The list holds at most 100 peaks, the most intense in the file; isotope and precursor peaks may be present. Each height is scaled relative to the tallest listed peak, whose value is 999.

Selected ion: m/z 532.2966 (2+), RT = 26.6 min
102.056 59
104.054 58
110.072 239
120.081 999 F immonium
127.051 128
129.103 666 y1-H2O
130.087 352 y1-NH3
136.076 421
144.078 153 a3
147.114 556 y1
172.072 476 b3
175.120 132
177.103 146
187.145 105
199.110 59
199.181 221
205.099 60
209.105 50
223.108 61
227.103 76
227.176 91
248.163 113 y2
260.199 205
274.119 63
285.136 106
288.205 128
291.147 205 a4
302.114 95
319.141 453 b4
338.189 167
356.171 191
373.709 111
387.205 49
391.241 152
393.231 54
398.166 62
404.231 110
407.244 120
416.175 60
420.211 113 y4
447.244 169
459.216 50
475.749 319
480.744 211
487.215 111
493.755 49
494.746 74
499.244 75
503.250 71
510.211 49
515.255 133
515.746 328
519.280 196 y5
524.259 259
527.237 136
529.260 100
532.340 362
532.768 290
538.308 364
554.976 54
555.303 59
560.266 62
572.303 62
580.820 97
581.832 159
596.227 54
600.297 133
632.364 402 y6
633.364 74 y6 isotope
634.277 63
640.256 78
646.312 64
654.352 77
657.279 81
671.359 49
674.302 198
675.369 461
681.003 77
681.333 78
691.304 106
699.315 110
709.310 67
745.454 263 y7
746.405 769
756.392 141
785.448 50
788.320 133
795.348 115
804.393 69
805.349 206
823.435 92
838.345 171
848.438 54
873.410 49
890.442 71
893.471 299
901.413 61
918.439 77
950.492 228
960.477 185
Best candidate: GGGFIIVGDTK
Confidence in the match: 0.99
Modified residues: none | Elemental formula: C48H78N12O15 | Error: +7.2 ppm | Bond coverage: 7 of 10 | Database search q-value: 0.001 | Precursor neutral mass: 1062.579 Da

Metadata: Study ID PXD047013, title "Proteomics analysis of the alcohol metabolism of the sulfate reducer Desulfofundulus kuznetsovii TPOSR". Organism of origin: Desulfofundulus sp. TPOSR. The sample: strain: TPOSR (DSM 110707); genome: GCF_011393055.1; material: cells; treatment: lactate (20 mM) as electron donor; time: mid-exponential phase. The proteins had been digested by trypsin. Acquisition: HCD on Orbitrap Exploris 480.